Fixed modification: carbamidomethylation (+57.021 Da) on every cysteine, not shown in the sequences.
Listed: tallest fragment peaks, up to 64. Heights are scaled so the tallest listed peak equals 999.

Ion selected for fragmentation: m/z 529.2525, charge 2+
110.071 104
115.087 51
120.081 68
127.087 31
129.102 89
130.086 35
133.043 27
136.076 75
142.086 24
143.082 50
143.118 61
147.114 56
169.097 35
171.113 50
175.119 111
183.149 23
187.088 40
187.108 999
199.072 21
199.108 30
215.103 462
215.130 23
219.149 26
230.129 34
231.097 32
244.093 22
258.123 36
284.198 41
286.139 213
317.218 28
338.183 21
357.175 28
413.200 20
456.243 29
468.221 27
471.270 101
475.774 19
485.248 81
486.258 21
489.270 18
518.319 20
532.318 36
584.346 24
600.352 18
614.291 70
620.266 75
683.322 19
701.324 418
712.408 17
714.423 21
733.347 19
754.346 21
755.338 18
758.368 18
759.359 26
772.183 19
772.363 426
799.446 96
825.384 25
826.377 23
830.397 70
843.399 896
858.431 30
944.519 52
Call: DVAASEFYR - 99%
Chemical formula: C47H68N12O16 | Intensity explained: 74% | Bonds covered: 7 of 8 | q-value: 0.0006 | Termini: one end was not made by the enzyme
Marked peaks:
110.071 104 n/a
115.087 51 internal AA-CO
120.081 68 imm. F
127.087 31 n/a
129.102 89 n/a
130.086 35 n/a
133.043 27 n/a
136.076 75 imm. Y
142.086 24 n/a
143.082 50 internal AA
143.118 61 internal VA-CO
147.114 56 n/a
169.097 35 n/a
171.113 50 internal VA
175.119 111 y1
183.149 23 n/a
187.088 40 n/a
187.108 999 a2
199.072 21 n/a
199.108 30 n/a
215.103 462 b2
215.130 23 n/a
219.149 26 n/a
230.129 34 n/a
231.097 32 n/a
244.093 22 n/a
258.123 36 n/a
284.198 41 n/a
286.139 213 b3
317.218 28 n/a
338.183 21 y2
357.175 28 b4
413.200 20 y7-H2O++
456.243 29 n/a
468.221 27 y3-NH3
471.270 101 n/a
475.774 19 n/a
485.248 81 y3
486.258 21 n/a
489.270 18 n/a
518.319 20 n/a
532.318 36 n/a
584.346 24 n/a
600.352 18 n/a
614.291 70 y4
620.266 75 n/a
683.322 19 y5-H2O
701.324 418 y5
712.408 17 n/a
714.423 21 n/a
733.347 19 n/a
754.346 21 y6-H2O
755.338 18 y6-NH3
758.368 18 n/a
759.359 26 n/a
772.183 19 n/a
772.363 426 y6
799.446 96 n/a
825.384 25 y7-H2O
826.377 23 y7-NH3
830.397 70 n/a
843.399 896 y7
858.431 30 n/a
944.519 52 n/a

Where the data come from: In terms of species, the sample is from Mus musculus. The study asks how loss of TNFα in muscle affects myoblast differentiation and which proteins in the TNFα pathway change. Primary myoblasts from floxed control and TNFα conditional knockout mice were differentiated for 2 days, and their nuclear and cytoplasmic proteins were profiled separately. Sample conditions: material: primary myoblasts; genotype: floxed control (Tnf flox); time: 2 days differentiation; extract: cytoplasmic protein fraction. The peptides result from digestion with trypsin. Note that the data were acquired on Orbitrap Exploris 480 with HCD fragmentation.